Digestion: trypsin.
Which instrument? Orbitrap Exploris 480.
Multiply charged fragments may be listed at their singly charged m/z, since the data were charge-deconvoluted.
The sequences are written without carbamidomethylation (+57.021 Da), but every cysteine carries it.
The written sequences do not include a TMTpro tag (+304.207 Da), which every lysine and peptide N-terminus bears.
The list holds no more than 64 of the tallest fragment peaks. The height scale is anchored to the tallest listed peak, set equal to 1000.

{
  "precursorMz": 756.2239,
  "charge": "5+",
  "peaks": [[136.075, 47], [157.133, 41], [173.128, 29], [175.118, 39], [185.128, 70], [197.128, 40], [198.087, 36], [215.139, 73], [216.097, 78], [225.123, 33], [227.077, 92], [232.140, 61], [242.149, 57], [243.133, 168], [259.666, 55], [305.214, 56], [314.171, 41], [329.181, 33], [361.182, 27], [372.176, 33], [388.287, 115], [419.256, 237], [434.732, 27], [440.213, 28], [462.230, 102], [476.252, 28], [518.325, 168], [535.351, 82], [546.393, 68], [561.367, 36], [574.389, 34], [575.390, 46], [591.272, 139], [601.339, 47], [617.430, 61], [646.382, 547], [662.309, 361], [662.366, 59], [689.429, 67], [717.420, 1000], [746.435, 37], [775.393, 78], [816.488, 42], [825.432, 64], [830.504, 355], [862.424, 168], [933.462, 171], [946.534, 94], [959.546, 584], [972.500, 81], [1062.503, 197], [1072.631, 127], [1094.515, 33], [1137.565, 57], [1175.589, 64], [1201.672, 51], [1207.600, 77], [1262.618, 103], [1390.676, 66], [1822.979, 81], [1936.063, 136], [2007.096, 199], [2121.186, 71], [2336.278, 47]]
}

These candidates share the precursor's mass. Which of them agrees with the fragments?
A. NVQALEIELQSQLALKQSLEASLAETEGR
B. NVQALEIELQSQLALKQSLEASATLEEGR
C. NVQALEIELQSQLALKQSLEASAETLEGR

NVQALEIELQSQLALKQSLEASLAETEGR, listed as A. The b and y ion matches total 24 for A, 21 for B and 21 for C.

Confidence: high, 99%
Peak annotations:
b4+: 717.42
b6+: 959.55
b3+: 646.38
y6+: 662.31
b5+: 830.50
b1+: 419.26
y16+: 2007.10
y10+: 1062.50
y9+: 933.46
int. LE: 243.13
b2+: 518.33
y8+: 862.42
y5+: 591.27
y15+: 1936.06
b7+: 1072.63
y12+: 1262.62
y4+: 462.23
y14+: 1822.98
y7+: 775.39
int. QS: 216.10
int. LE-CO: 215.14
int. AL: 185.13
int. LK: 546.39
a4+: 689.43
y13+: 1390.68
y11+: 1175.59
y2+: 232.14
int. ALK: 617.43
int. LQ: 242.15
tag ion: 305.21
b8+: 1201.67
int. AL-CO: 157.13
int. ALE: 314.17
y1+: 175.12
int. QS-H2O: 198.09
int. KQ: 561.37
int. LQS: 329.18
int. EIE: 372.18
int. LE-H2O: 225.12
y3+: 361.18